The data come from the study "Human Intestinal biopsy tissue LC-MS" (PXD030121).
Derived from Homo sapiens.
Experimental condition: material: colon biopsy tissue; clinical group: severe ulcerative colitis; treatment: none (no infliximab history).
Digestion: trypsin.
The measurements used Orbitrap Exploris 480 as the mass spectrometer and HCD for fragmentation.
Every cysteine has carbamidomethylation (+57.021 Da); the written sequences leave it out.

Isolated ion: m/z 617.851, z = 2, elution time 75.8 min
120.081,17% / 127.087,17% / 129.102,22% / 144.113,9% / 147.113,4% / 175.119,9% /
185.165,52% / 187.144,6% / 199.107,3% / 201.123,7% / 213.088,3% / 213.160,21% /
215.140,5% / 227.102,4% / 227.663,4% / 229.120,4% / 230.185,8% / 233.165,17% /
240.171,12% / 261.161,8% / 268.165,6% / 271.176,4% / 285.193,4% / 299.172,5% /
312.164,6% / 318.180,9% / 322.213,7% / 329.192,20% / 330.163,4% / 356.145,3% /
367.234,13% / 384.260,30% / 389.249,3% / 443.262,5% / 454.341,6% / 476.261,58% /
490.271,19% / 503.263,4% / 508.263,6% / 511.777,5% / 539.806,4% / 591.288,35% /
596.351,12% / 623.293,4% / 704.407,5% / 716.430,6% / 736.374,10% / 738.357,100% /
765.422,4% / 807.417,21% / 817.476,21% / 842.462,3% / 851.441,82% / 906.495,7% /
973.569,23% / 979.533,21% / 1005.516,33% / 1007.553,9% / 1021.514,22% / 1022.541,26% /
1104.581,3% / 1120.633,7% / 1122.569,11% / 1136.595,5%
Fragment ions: imm. F at 120.081 | y1 at 175.119 | a2 at 185.165 | b2 at 213.160 | int(LF-CO) at 233.165 | int(LF) at 261.161 | int(VK[Carbamyl]) at 271.176 | int(K[Carbamyl]L) at 285.193 | y3-NH3 at 312.164 | y3 at 329.192 | b3-NH3 at 367.234 | b3 at 384.260 | y4 at 476.261 | y8-NH3++ at 503.263 | y8++ at 511.777 | y5 at 591.288 | y6 at 738.357 | y7 at 851.441 | y8-NH3 at 1005.516 | y8 at 1022.541 | y9-NH3 at 1104.581
ID: LVK[Carbamyl]LFDFPGR
Assignment confidence: highly likely
Alternative assignments: none
Formula: C59H91N15O14; Theoretical neutral mass: 1233.6870 Da; Share of listed intensity explained: 59%; Cleavages seen: 7 of 9; Protein's organism: Homo sapiens; Order not shown by the fragments: L1-V2, P8-G9